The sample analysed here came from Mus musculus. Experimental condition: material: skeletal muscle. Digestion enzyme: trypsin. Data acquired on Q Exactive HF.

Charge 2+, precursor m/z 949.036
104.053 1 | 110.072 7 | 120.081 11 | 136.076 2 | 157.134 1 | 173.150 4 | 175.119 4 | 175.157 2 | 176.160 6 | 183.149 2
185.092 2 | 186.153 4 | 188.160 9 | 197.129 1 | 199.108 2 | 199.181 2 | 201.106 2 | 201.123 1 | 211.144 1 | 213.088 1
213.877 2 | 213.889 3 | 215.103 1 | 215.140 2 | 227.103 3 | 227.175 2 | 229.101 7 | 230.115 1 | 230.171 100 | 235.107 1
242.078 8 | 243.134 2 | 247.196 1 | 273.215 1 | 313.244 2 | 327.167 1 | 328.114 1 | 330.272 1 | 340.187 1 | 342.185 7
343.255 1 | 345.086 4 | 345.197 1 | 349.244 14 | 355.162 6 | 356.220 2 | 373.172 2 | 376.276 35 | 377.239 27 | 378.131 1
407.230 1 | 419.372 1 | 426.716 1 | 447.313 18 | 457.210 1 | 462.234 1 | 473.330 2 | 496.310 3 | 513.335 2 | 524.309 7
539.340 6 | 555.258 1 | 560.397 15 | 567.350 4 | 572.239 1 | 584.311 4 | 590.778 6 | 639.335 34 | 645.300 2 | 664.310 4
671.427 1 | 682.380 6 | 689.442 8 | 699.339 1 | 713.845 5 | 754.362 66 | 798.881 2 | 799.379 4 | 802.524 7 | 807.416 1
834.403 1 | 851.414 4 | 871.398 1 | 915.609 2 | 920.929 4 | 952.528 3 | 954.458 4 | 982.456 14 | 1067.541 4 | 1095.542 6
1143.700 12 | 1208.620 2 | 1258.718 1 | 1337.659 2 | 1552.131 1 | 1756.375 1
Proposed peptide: (tmt)-FFDDPMLLELAK(tmt)
How sure: secure, 99%
Modifications: a TMT 6/10/11-plex tag on the N-terminus and a TMT 6/10/11-plex tag on K12
Molecular formula: C84[13C]8H143N15[15N]2O23S
Monoisotopic mass: 1896.0473 Da
Intensity explained: 74%
Cleavages seen: 11 of 11
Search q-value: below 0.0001
Source protein: 116 kDa U5 small nuclear ribonucleoprotein component (Eftud2, O08810)
Protein positions: 951-962
Protein's organism: Mus musculus
Annotated peaks:
376.276,y1
447.313,y2
560.397,y3
689.442,y4
802.524,y5
915.609,y6
1143.700,y8
1258.718,y9
377.239,b1
524.309,b2
639.335,b3
754.362,b4
851.414,b5
982.456,b6
1095.542,b7
1208.620,b8
1337.659,b9
671.427,y4-H2O
349.244,a1
496.310,a2
954.458,a6
1067.541,a7
185.092,int. DP-CO
199.181,int. LL-CO
201.106,int. PM-CO
213.088,int. DP
215.140,int. LE-CO
227.175,int. LL
229.101,int. PM
243.134,int. LE
328.114,int. DDP
342.185,int. PML
356.220,int. LLE
378.131,int. FDD
457.210,int. DPML
584.311,int. PMLLE
104.053,imm M
120.081,imm F
230.171,intact tag